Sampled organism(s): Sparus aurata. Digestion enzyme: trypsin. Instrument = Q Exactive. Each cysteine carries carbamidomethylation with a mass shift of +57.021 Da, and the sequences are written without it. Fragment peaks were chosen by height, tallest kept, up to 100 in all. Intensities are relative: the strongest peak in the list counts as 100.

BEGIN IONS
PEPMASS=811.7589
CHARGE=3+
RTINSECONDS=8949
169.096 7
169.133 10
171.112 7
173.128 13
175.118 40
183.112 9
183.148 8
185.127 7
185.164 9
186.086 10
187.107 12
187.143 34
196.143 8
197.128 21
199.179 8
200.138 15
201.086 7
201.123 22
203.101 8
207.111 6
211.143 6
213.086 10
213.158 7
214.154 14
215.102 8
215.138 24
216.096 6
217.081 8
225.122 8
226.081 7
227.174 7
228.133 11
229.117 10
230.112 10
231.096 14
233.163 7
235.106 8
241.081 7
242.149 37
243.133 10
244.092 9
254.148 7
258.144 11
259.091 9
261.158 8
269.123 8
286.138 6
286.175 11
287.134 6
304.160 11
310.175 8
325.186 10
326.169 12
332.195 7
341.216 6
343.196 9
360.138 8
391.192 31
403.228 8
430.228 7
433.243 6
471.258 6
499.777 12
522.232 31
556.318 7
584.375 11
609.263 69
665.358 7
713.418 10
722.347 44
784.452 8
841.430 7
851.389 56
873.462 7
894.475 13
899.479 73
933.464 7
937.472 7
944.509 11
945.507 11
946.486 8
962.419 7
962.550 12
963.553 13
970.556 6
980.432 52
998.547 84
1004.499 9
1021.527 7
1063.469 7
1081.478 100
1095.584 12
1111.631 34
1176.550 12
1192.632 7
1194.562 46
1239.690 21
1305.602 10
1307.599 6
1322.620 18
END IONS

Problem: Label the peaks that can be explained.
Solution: {"y1": 175.118, "y2": 304.160, "y3": 391.192, "y4": 522.232, "y5": 609.263, "y6": 722.347, "y7": 851.389, "y8": 980.432, "y9": 1081.478, "y10": 1194.562, "y11": 1322.620, "b5": 584.375, "b6": 713.418, "b7": 784.452, "b8": 899.479, "b9": 998.547, "b9²⁺": 499.777, "b10": 1111.631, "b10²⁺": 556.318, "b11": 1239.690, "y2-NH3": 287.134, "y8-H2O": 962.419, "y9-H2O": 1063.469, "y10-H2O": 1176.550, "y11-NH3": 1305.602, "a9": 970.556, "internal-LS-CO": 173.128, "internal-LS-H2O": 183.112, "internal-VL-CO": 185.164, "internal-DV-CO": 187.107, "internal-TL-CO": 187.143, "internal-TL-H2O": 197.128, "internal-EA": 201.086, "internal-LS": 201.123, "internal-TE-CO": 203.101, "internal-TE-H2O": 213.086, "internal-VL": 213.158, "internal-IQ-CO": 214.154, "internal-DV": 215.102, "internal-TL": 215.138, "internal-SE": 217.081, "internal-LE-H2O": 225.122, "internal-QT": 230.112, "internal-TE": 231.096, "internal-EE-H2O": 241.081, "internal-IQ": 242.149, "internal-LE": 243.133, "internal-EE": 259.091, "internal-ADV": 286.138, "internal-IQT-H2O": 325.186, "internal-VLQ": 341.216, "internal-IQT": 343.196, "internal-TEE": 360.138}

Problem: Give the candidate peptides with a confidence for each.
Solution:
1. KIQTLEADVLQLTEELSMSER (0.99)

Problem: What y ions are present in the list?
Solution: y1, y2, y3, y4, y5, y6, y7, y8, y9, y10 and y11.

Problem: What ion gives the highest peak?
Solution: The peak at m/z 1081.478 is y9: the last 9 residues (TEELSMSER), charge 1+.